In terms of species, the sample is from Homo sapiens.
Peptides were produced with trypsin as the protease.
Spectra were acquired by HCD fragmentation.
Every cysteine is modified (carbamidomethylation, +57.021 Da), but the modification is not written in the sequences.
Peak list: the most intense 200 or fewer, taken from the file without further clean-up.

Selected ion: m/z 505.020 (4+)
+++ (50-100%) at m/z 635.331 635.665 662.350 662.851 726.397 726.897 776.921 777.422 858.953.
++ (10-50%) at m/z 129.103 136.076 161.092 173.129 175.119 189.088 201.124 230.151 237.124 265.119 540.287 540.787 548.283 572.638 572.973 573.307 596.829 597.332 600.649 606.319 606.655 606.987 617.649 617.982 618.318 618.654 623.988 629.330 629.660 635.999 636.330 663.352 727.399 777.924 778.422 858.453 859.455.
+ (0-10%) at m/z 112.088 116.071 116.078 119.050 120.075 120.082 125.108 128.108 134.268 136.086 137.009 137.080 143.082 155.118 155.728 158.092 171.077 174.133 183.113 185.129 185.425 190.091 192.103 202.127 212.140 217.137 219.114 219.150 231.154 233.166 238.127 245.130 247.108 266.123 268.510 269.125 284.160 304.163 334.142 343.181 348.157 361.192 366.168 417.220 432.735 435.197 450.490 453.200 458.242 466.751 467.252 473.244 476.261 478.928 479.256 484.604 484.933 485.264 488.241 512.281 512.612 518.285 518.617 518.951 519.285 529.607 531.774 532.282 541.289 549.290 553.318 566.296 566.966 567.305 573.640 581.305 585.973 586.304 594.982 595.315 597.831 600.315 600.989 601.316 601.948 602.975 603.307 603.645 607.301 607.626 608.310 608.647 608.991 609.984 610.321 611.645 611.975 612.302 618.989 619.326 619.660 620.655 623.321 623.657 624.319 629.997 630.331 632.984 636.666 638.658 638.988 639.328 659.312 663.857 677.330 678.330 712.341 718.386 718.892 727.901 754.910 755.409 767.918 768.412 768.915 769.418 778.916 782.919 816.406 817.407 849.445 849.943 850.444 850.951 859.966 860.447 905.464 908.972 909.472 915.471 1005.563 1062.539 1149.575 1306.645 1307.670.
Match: LSTYTKMLFVREPFER [0.99]
Modified residues: none
Elemental formula: C93H145N23O25S
Calculated monoisotopic mass: 2016.0503 Da
Matched intensity: 81%
Bonds covered: 14 of 15
Source protein: Carbohydrate sulfotransferase 8 (CHST8, Q9H2A9)
Location: 248-263
Order taken from the database: P13-F14
Annotated peaks: 112.088 = Imm-R-NH3, 120.082 = Imm-F, 136.076 = Imm-Y, 137.080 = Imm-Y M+1, 158.092 = y1-NH3, 161.092 = int(ST-CO), 171.077 = int(ST-H2O), 173.129 = a2, 174.133 = a2 M+1, 175.119 = y1, 183.113 = b2-H2O, 189.088 = int(ST), 190.091 = int(ST) M+1, 201.124 = b2, 202.127 = b2 M+1, 212.140 = int(TK-H2O), 217.137 = int(ML-CO), 230.151 = int(TK), 231.154 = int(TK) M+1, 237.124 = int(TY-CO), 238.127 = int(TY-CO) M+1, 245.130 = int(ML), 247.108 = int(TY-H2O), 265.119 = int(TY), 266.123 = int(TY) M+1, 284.160 = b3-H2O, 304.163 = y2, 343.181 = int(TKM-H2O), 348.157 = int(TYT-H2O), 361.192 = int(TKM), 366.168 = int(TYT), 417.220 = y6++, 453.200 = int(STYT), 458.242 = y7-NH3++, 466.751 = y7++, 467.252 = y7++ M+1, 484.604 = y11+++, 518.285 = y12+++, 518.617 = y12+++ M+1, 518.951 = y12+++ M+2, 519.285 = y12+++ M+3, 531.774 = y8-NH3++, 540.287 = y8++, 540.787 = y8++ M+1, 541.289 = y8++ M+2, 548.283 = y4, 549.290 = y4 M+1, 572.638 = y13+++, 572.973 = y13+++ M+1, 573.307 = y13+++ M+2, 573.640 = y13+++ M+3, 596.829 = y9++, 597.332 = y9++ M+1, 597.831 = y9++ M+2, 606.319 = y14+++, 606.655 = y14+++ M+1, 606.987 = y14+++ M+2, 635.331 = y15+++, 635.665 = y15+++ M+1, 635.999 = y15+++ M+2, 636.330 = y15+++ M+3, 659.312 = y5-H2O, 662.350 = y10++, 662.851 = y10++ M+1, 663.352 = y10++ M+2, 663.857 = y10++ M+3, 677.330 = y5, 678.330 = y5 M+1, 726.397 = y11++, 726.897 = y11++ M+1, 727.399 = y11++ M+2, 727.901 = y11++ M+3, 767.918 = y12-H2O++, 768.412 = y12-NH3++, 768.915 = y12-NH3++ M+1, 769.418 = y12-NH3++ M+2, 776.921 = y12++, 777.422 = y12++ M+1, 777.924 = y12++ M+2, 778.422 = y12++ M+3, 816.406 = y6-NH3, 817.407 = y6-NH3 M+1, 849.445 = y13-H2O++, 849.943 = y13-NH3++, 850.444 = y13-NH3++ M+1, 850.951 = y13-NH3++ M+2, 858.453 = y13++, 858.953 = y13++ M+1, 859.455 = y13++ M+2, 908.972 = y14++, 909.472 = y14++ M+1, 915.471 = y7-NH3, 1062.539 = y8-NH3